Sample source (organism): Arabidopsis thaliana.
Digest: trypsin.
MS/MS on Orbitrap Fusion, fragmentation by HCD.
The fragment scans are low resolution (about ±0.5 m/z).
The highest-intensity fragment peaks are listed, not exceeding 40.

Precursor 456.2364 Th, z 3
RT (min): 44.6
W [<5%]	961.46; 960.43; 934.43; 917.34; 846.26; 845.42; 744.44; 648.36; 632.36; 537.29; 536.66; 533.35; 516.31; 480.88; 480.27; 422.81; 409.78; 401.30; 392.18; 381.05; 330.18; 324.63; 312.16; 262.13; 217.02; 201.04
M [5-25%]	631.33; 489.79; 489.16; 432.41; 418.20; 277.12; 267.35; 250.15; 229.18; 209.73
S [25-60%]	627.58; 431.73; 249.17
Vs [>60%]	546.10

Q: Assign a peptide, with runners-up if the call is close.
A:
  LYLDTLDDSRR: 99%

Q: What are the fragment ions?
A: [(546.10, "y9++"), (627.58, "y10++"), (249.17, "a2"), (431.73, "y7++"), (267.35, "y4++"), (209.73, "y3++"), (489.16, "y8++"), (277.12, "b2"), (631.33, "y5-NH3"), (418.20, "y3"), (632.36, "y5-NH3 M+1"), (845.42, "y7-NH3"), (401.30, "y3-NH3"), (516.31, "y4-NH3"), (324.63, "y5++"), (533.35, "y4"), (648.36, "y5"), (846.26, "y7-NH3 M+1")]

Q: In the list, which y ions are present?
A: y3, y4, y5, y7, y8, y9 and y10.

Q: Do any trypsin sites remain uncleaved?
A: missed=1; after R10.

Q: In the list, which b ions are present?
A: b2.

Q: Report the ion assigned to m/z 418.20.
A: Peak at m/z 418.20, assigned y3: the last 3 residues (SRR), charge 1+.